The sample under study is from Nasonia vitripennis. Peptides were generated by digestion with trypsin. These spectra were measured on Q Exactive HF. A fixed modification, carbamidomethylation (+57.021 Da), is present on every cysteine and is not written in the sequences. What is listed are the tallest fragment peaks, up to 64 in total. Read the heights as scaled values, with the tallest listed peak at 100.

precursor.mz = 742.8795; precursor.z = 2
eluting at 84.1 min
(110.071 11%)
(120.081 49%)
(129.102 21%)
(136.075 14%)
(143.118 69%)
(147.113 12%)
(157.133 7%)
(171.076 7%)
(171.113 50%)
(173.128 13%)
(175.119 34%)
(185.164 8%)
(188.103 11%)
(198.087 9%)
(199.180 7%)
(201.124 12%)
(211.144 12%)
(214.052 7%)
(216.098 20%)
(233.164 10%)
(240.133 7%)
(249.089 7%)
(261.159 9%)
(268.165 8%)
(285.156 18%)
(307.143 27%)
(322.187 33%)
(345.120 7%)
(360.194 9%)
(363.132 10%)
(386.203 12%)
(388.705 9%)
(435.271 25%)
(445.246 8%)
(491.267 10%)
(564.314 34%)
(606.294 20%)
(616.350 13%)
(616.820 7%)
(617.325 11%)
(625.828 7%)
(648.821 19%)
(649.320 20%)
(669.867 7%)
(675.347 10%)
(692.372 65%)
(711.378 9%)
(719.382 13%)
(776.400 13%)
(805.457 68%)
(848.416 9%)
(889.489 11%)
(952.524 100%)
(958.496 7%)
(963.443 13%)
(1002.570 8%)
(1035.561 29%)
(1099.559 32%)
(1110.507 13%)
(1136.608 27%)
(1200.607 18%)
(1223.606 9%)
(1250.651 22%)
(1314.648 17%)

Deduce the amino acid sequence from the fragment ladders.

A neutral mass of 1483.744 Da follows from the precursor at m/z 742.8795 with charge 2+.

The y series goes from the C-terminus, and its starting value is water plus a proton (19.018):
y1 175.119: +156.101 = R
y2 322.187: +147.068 = F
y3 435.271: +113.084 = L/I
y4 564.314: +129.043 = E
y5 692.372: +128.058 = Q
y6 805.457: +113.085 = L/I
y7 952.524: +147.067 = F
y8 1099.559: +147.035 = M(+15.99)
y9 1200.607: +101.048 = T
y10 1314.648: +114.041 = N
MH+ exceeds the last y ion by 170.10, corresponding to a gap (could be A + V, or G + L/I, in either order)

The b ions, taken from the N-terminus, build up from a proton (1.007):
b2 171.113: +170.106 = a gap (could be A + V, or G + L/I, in either order)
b3 285.156: +114.043 = N
b4 386.203: +101.047 = T

From these steps alone: {170.106}NTM(ox)FLQELFR. Mass does not tell L from I, so L stands for either.

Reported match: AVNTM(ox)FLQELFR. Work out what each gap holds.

Gap 170.106 -> AV (170.106)
Its calculated mass is 1483.749 Da, and the precursor gives 1483.744.

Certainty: firm
Fragment annotation:
ion	m/z
y7	952.524
a2	143.118
y6	805.457
y5	692.372
b2	171.113
imm. F	120.081
y4	564.314
y1	175.119
y2	322.187
y8	1099.559
y8-CH4SO	1035.561
y9-CH4SO	1136.608
y3	435.271
y10-CH4SO	1250.651
NT internal	216.098
y10-NH3²⁺	649.320
y10-H2O²⁺	648.821
b3	285.156
y9	1200.607
y10	1314.648
b4	386.203
NT-CO internal	188.103
FL-CO internal	233.164
y5-NH3	675.347
NTM(ox) internal	363.132
NT-H2O internal	198.087
FL internal	261.159
TM(ox) internal	249.089
NTM(ox)-H2O internal	345.120
Probable co-eluting peptide: LGPNSGLHIIIFDEIDAICK, charge 3, m/z 742.39; its peaks: y1 147.113, b3 268.165, y2 307.143, y4 491.267, y5 606.294, b8 776.400, y7 848.416, b9 889.489, y8 963.443, b10 1002.570, y9 1110.507